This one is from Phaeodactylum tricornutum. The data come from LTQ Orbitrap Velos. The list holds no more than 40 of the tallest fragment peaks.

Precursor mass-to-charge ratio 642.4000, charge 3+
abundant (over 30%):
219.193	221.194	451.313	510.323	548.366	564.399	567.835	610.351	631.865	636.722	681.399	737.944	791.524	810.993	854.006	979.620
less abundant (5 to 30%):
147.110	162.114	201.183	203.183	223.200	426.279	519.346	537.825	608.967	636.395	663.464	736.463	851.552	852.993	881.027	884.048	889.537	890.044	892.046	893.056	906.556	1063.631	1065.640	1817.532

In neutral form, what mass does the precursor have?
Mass (neutral) 1924.178 Da, computed as (m/z − 1.00728) × 3.

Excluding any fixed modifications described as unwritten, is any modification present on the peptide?
Yes, the peptide has an iTRAQ 8-plex tag on the N-terminus, an iTRAQ 8-plex tag on K1 and an iTRAQ 8-plex tag on K9.

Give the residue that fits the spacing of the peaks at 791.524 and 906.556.
The spacing comes out at 115.032. That corresponds to aspartate (D), residue mass 115.027.

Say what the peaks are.
451.31 y1, 564.40 y2, 663.46 y3, 791.52 y4, 906.56 y5, 537.83 y7 2+, 851.55 b2, 426.28 b2 2+, 510.32 b4 2+, 567.84 b5 2+, 631.87 b6 2+, 681.40 b7 2+, 737.94 b8 2+, 636.40 precursor-H2O 3+, 636.72 precursor-NH3 3+

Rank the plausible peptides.
1) (itraq8)-K(itraq8)NPADQVLK(itraq8) [99%]

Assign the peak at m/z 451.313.
m/z 451.313 is assigned as y1, that is, the last residue (K), charge 1+.

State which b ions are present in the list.
b2, b4, b5, b6, b7 and b8.